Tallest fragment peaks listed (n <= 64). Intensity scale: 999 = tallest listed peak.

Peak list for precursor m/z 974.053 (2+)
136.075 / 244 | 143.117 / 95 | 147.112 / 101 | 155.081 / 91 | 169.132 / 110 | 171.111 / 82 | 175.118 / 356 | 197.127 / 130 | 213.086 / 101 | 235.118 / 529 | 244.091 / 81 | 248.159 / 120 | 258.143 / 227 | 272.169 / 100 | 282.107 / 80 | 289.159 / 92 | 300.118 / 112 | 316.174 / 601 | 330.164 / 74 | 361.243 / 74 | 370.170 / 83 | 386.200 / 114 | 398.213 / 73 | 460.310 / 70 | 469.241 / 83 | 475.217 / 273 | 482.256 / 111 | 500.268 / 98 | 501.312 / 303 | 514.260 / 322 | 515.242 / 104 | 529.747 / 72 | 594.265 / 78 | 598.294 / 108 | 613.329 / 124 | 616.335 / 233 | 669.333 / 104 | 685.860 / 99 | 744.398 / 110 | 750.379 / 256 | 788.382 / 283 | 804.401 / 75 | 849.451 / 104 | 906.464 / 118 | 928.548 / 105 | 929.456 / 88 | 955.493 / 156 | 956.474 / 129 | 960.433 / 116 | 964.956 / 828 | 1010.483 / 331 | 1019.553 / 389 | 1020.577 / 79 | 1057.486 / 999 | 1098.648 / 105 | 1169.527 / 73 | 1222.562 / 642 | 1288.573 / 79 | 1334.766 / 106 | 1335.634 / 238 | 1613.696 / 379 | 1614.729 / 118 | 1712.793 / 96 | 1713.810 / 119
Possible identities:
* (+57.02)-VTGAQVHVGIPASNVVITK (70%)
* something unlisted (30%)
Peak identities: 147.112 -> y1 | 248.159 -> y2 | 258.143 -> b2 | 361.243 -> y3 | 370.170 -> PASN internal | 386.200 -> b4 | 460.310 -> y4 | 469.241 -> PASNV internal | 514.260 -> b5 | 613.329 -> b6 | 685.860 -> b14-H2O++ | 744.398 -> b15++ | 750.379 -> b7 | 849.451 -> b8 | 906.464 -> b9 | 928.548 -> y9 | 1019.553 -> b10 | 1098.648 -> y11 | 1334.766 -> y13

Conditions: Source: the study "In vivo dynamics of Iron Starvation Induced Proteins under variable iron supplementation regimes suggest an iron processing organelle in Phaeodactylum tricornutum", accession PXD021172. Sampled organism(s): Phaeodactylum tricornutum. The sample: material: cells. Enzyme used for proteolysis: trypsin. Instrument: Q Exactive Plus.